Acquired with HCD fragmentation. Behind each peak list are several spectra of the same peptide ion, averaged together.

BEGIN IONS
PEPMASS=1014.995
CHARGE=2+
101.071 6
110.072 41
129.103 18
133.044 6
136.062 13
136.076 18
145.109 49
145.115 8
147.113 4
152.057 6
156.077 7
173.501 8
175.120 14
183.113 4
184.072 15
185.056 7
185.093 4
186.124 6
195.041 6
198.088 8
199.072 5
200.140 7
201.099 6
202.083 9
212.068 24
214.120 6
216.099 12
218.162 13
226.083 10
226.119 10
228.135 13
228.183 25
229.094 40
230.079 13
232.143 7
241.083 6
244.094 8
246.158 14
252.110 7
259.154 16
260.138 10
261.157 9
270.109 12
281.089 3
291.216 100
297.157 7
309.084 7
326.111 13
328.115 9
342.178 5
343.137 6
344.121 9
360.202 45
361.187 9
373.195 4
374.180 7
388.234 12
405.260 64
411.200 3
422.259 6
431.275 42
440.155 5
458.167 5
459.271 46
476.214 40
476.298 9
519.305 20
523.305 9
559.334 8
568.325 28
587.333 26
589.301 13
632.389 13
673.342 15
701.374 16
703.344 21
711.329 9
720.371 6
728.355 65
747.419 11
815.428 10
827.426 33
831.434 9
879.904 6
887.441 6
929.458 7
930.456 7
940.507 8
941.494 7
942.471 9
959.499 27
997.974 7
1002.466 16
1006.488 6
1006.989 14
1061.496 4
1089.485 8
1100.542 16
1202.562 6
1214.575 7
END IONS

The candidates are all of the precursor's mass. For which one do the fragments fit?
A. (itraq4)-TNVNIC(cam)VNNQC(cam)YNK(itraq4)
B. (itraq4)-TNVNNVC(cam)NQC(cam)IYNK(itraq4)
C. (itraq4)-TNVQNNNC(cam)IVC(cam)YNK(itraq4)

C; (itraq4)-TNVQNNNC(cam)IVC(cam)YNK(itraq4). Matching b and y ions: 7 for A, 6 for B and 17 for C.

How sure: confident
Peaks accounted for: 101.071 (imm Q); 133.044 (imm C(cam)); 136.076 (imm Y); 145.109 (intact tag); 186.124 (internal NV-CO); 200.140 (internal VQ-CO); 201.099 (internal NN-CO); 214.120 (internal NV); 218.162 (a1); 228.135 (internal VQ); 229.094 (internal NN); 246.158 (b1); 291.216 (y1); 342.178 (internal NVQ); 343.137 (internal NNN); 360.202 (b2); 373.195 (internal C(cam)IV); 388.234 (y2-NH3); 405.260 (y2); 431.275 (a3); 459.271 (b3); 559.334 (a4); 568.325 (y3); 587.333 (b4); 701.374 (b5); 711.329 (y4-NH3); 728.355 (y4); 815.428 (b6); 827.426 (y5); 929.458 (b7); 930.456 (b7 iso1); 940.507 (y6); 941.494 (y6 iso1); 1006.488 (p-NH3++); 1006.989 (p-NH3++ iso1); 1061.496 (a8); 1089.485 (b8); 1100.542 (y7); 1202.562 (b9); 1214.575 (y8)